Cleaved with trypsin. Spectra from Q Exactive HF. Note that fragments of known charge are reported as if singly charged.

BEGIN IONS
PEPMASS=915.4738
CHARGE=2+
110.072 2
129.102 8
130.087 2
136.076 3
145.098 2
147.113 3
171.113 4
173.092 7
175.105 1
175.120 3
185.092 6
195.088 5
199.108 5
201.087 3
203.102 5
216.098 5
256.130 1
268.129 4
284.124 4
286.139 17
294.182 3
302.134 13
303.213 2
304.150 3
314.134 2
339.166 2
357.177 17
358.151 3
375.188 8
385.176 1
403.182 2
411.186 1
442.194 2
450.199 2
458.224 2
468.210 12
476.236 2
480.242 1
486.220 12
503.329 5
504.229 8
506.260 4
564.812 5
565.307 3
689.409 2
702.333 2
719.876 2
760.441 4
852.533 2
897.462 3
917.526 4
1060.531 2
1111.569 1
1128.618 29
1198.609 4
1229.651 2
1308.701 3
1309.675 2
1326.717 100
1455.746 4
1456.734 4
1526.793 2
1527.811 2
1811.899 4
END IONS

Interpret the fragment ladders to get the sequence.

Precursor: m/z 915.4738; charge: 2+; neutral mass: 1828.933 Da.

y series, C-terminal residue first, counted from water plus a proton (19.018):
y1 147.113: +128.095 = K
y2 303.213: +156.100 = R
y4 503.329: +200.116 = a gap (could be L/I + S, or T + V, in either order)
y5 689.409: +186.080 = W
y6 760.441: +71.032 = A
y ion 1128.618: +368.177 = a gap, not read here
y ion 1229.651: +101.033 = T
y ion 1326.717: +97.066 = P
y ion 1455.746: +129.029 = E
y ion 1526.793: +71.047 = A
Gap from the last y ion to MH+: 303.15 = a gap (could be M(+15.99) + R, in either order)

We read the b series from the N-terminus, starting from a proton (1.007):
b2 203.102: +202.095 = a gap (could be A + M, or T + T, in either order)
b3 304.150: +101.048 = T
b4 375.188: +71.038 = A
b5 504.229: +129.041 = E
b7 702.333: +198.104 = a gap (could be P + T, in either order)

Result: <gap 202.095>TAEPT<gap 368.177>AW<gap 200.116>RK, incomplete where a mass is shown.

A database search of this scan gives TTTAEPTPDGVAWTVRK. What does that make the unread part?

TT accounts for the 202.095 gap (calc. 202.095).
PDGV accounts for the 368.177 gap (calc. 368.170).
TV accounts for the 200.116 gap (calc. 200.116).
Its calculated mass is 1828.932 Da, and the precursor gives 1828.933.

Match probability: 99%
Ion assignments: y1-H2O = 129.102, y1-NH3 = 130.087, TA-CO internal = 145.098, y1 = 147.113, VA internal = 171.113, TA internal = 173.092, a2 = 175.105, b2-H2O = 185.092, PT internal = 199.108, AE internal = 201.087, b2 = 203.102, TAE-H2O internal = 284.124, b3-H2O = 286.139, TAE internal = 302.134, y2 = 303.213, b3 = 304.150, TPD internal = 314.134, b4-H2O = 357.177, b4 = 375.188, TTAE internal = 403.182, PTPD internal = 411.186, PTPDG internal = 468.210, a5 = 476.236, b5-H2O = 486.220, y4 = 503.329, b5 = 504.229, y10(2+) = 564.812, y5 = 689.409, b7 = 702.333, y13-NH3(2+) = 719.876, y6 = 760.441, y10 = 1128.618, y11 = 1229.651, y12-H2O = 1308.701, y12-NH3 = 1309.675, y12 = 1326.717, y13 = 1455.746, y14 = 1526.793